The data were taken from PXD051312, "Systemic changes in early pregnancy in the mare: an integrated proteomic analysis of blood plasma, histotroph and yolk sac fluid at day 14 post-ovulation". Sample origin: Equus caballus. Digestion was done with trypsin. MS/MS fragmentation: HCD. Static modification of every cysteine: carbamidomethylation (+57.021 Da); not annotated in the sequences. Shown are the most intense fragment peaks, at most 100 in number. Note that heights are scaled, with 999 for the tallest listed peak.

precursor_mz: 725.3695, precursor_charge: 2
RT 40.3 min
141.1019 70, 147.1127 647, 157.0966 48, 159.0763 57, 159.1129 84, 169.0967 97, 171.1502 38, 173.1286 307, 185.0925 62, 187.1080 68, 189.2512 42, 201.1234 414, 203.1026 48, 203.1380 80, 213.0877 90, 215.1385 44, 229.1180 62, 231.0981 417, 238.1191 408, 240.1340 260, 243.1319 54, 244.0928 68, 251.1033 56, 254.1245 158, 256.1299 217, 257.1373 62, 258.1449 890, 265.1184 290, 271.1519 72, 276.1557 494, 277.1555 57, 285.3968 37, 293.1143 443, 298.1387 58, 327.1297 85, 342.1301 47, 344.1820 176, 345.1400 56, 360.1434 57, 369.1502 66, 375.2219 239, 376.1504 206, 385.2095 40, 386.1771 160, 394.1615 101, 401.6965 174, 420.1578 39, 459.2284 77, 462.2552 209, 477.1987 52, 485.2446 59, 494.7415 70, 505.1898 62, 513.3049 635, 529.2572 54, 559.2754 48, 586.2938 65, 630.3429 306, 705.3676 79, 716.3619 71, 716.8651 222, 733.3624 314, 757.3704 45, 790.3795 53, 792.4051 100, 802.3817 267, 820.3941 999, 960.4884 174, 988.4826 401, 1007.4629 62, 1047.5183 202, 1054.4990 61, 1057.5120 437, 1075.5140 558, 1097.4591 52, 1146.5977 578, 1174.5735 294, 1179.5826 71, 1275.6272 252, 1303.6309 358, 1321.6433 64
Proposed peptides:
- NRDVTFSPASVEK (high, 99%)
PTMs: none
Calculated mass: 1448.7260 Da
Precursor mass error: -1.0 ppm
Matched intensity: 68%
Cleavages seen: 11 of 12
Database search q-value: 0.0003
Protein: Mesencephalic astrocyte derived neurotrophic factor (MANF, F6U999)
Protein positions: 43-55
Observed mass: 1448.724 Da
Peak assignments:
820.3941  b7
258.1449  y2-18
147.1127  y1
1075.5140  b10
276.1557  y2
1057.5120  b10-18
201.1234  internal-VT
238.1191  internal-SPA-18
988.4826  b9
1303.6309  b12
733.3624  b6
173.1286  internal-VT-28
630.3429  y6
1174.5735  b11
802.3817  b7-18
1275.6272  a12
375.2219  y3
716.8651  precursor-17^2+
256.1299  internal-SPA
462.2552  y4
1047.5183  y10-17
401.6965  b7-18^2+
960.4884  a9
386.1771  b3
254.1245  b2-17
169.0967  internal-PA
159.1129  internal-SV-28
705.3676  a6
459.2284  b8^2+
271.1519  b2
1179.5826  y11
716.3619  precursor-18^2+
494.7415  b9^2+
141.1019  internal-PA-28
187.1080  internal-SV
369.1502  b3-17
586.2938  b5
185.0925  internal-SP
229.1180  internal-VE
485.2446  b4
159.0763  internal-AS
529.2572  b10-18^2+
157.0966  internal-SP-28
Looks chimeric with: GDATVSYEDPPTAK (2+, m/z 725.84): b3 244.0928, b4 345.1400, y5 513.3049, y7 757.3704, y9 1007.4629